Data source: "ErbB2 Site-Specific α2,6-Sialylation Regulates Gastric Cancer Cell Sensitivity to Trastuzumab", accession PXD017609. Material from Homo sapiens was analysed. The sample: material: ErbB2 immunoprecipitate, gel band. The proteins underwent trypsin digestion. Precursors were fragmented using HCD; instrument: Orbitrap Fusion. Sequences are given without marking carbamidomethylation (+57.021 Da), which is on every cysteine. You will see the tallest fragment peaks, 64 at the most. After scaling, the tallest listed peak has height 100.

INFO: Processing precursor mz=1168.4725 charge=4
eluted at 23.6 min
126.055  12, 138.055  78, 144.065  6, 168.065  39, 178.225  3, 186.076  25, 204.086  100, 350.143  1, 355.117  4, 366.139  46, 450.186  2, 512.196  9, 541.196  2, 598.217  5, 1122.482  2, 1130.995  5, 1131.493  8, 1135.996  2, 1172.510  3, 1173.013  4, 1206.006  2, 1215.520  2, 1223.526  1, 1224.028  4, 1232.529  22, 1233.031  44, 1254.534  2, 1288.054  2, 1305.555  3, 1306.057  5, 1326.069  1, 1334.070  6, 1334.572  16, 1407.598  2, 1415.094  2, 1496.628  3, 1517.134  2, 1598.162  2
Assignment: not identified
Neutral mass: 4669.861 Da